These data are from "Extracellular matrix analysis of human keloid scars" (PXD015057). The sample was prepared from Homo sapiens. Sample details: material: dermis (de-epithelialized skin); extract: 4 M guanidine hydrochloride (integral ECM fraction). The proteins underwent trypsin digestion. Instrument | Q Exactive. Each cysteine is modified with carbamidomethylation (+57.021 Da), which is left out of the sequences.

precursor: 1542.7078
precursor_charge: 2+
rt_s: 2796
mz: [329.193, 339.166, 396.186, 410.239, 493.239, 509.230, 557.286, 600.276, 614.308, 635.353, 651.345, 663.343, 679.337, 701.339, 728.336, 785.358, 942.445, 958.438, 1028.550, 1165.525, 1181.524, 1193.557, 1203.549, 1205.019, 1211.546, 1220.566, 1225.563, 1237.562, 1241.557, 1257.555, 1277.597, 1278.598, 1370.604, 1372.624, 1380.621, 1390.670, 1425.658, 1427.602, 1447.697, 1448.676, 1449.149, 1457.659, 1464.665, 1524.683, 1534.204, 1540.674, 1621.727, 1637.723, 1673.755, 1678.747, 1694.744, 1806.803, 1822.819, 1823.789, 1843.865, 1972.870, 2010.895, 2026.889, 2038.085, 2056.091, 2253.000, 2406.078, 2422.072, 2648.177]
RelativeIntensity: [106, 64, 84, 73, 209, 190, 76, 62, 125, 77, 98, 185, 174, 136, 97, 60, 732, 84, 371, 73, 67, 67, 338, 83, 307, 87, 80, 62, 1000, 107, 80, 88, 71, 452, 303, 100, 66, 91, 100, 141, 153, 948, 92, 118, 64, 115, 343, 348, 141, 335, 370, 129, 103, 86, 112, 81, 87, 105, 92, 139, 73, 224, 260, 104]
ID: GLP(ox)GPPGAP(ox)GPQGFQGPP(ox)GEP(ox)GEP(ox)GASGPMGPR, probability 65%
Neutral mass: 3083.401 Da
Peak annotations: {"329.193": "y3", "557.286": "y5", "614.308": "y6", "701.339": "y7", "942.445": "y10", "1241.557": "y13", "1370.604": "y14", "1540.674": "y16", "1637.723": "y17", "1694.744": "y18", "1822.819": "y19", "2026.889": "y21", "2422.072": "y25", "1211.546": "y25++", "1372.624": "y29++", "1457.659": "y31++", "663.343": "b8", "1390.670": "b15", "1447.697": "b16", "1843.865": "b20", "1449.149": "y31-NH3++", "635.353": "a8", "1534.204": "precursor-NH3++", "339.166": "int PGAP(ox)", "396.186": "int P(ox)GPQ", "493.239": "int P(ox)GPPGA", "600.276": "int P(ox)GPQGF"}